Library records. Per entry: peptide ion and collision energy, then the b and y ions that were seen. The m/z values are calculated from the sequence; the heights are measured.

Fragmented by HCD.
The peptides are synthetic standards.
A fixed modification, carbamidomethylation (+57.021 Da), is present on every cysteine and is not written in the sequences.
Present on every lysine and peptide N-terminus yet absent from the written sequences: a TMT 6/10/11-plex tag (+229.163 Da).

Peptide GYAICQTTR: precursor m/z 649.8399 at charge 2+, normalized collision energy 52
175.119 63 = y1
276.167 15 = y2
287.192 54 = b1
377.214 7 = y3
450.255 79 = b2
505.273 3 = y4
521.292 100 = b3
634.376 20 = b4
665.304 3 = y5
778.388 1 = y6
794.407 2 = b5
849.425 1 = y7

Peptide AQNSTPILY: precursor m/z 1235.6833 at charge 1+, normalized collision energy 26
301.207 3 = b1
429.266 8 = b2
505.302 6 = y4
543.309 11 = b3
606.350 1 = y5
630.341 18 = b4
731.389 100 = b5
828.441 2 = b6
935.483 2 = y8
941.525 45 = b7
1054.609 62 = b8

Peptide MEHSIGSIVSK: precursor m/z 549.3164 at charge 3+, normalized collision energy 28
281.692 2 = y3++
314.160 17 = b3++
357.676 52 = b4++
376.276 21 = y1
414.218 16 = b5++
442.729 39 = b6++
463.308 96 = y2
486.245 56 = b7++
490.253 6 = b2
542.787 24 = b8++
562.376 100 = y3
592.321 17 = b9++
627.312 12 = b3
635.837 3 = b10++
675.460 14 = y4
714.344 10 = b4
762.492 11 = y5
819.514 34 = y6
827.428 3 = b5
884.450 2 = b6
932.598 3 = y7
971.482 3 = b7
1084.566 1 = b8

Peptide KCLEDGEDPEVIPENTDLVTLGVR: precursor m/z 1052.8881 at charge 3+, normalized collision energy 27
331.209 2 = y3
545.341 2 = y5
552.810 24 = b5++
645.842 5 = b7++
657.357 24 = y12++
703.355 100 = b8++
713.899 5 = y13++
757.493 5 = y7
816.403 27 = b10++
865.937 54 = b11++
876.481 2 = y16++
922.479 68 = b12++
973.568 2 = y9
1087.611 2 = y10
1313.706 59 = y12
1405.703 7 = b8
1426.790 7 = y13
1751.954 2 = y16

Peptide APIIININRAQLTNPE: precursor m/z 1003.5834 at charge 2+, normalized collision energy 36
245.113 41 = y2
301.207 100 = b1
359.156 5 = y3
398.260 7 = b2
511.344 18 = b3
617.895 4 = b9++
624.428 17 = b4
653.414 1 = b10++
717.443 4 = b11++
737.512 8 = b5
773.985 3 = b12++
824.509 4 = b13++
851.555 6 = b6
881.530 14 = b14++
928.485 1 = y8
930.057 1 = b15++
964.639 3 = b7
1042.528 3 = y9
1078.682 1 = b8
1155.612 2 = y10
1269.655 5 = y11
1382.739 5 = y12
1495.823 2 = y13
1705.960 4 = y15

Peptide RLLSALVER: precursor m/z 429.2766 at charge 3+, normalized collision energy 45
175.119 100 = y1
193.639 35 = b1++
250.181 5 = b2++
304.162 21 = y2
306.723 4 = b3++
350.239 21 = b4++
385.758 34 = b5++
386.271 19 = b1
403.230 38 = y3
442.300 15 = b6++
499.355 1 = b2
516.314 24 = y4
587.351 20 = y5
612.439 2 = b3
674.383 20 = y6
699.471 10 = b4
770.509 15 = b5
787.467 6 = y7
883.593 4 = b6
900.551 4 = y8

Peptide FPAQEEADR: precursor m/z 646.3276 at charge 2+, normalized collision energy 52
175.119 100 = y1
290.146 6 = y2
361.183 17 = y3
377.239 48 = b1
474.291 7 = b2
490.226 9 = y4
545.328 15 = b3
619.268 2 = y5
673.387 6 = b4
802.430 2 = b5
818.364 2 = y7
915.417 4 = y8

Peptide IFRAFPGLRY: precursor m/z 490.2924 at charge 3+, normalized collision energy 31
182.081 16 = y1
303.174 32 = y5++
323.716 31 = b3++
343.254 16 = b1
359.234 9 = b4++
432.768 23 = b5++
508.288 12 = y4
509.805 29 = b7++
566.347 37 = b8++
605.341 100 = y5
752.409 20 = y6
823.446 25 = y7

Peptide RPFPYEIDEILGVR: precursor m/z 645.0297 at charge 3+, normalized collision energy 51
175.119 100 = y1
193.639 16 = b1++
242.166 7 = b2++
274.187 8 = y2
315.700 20 = b3++
331.209 27 = y3
364.226 43 = b4++
386.271 32 = b1
444.293 30 = y4
445.758 21 = b5++
483.324 7 = b2
510.279 46 = b6++
557.377 28 = y5
566.821 7 = b7++
624.335 65 = b8++
630.393 13 = b3
686.420 33 = y6
688.856 7 = b9++
727.445 4 = b4
801.446 18 = y7
890.509 5 = b5
914.531 7 = y8
1019.551 13 = b6
1043.573 5 = y9
1206.636 3 = y10
1247.662 13 = b8
1303.689 3 = y11
1376.705 2 = b9

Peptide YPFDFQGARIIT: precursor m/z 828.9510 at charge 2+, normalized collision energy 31
393.234 65 = b1
630.393 4 = y6
637.355 4 = b3
656.338 17 = b9++
712.880 13 = b10++
752.382 43 = b4
769.422 26 = b11++
899.450 4 = b5
905.520 57 = y8
1020.547 4 = y9
1027.509 9 = b6
1167.616 4 = y10
1264.668 100 = y11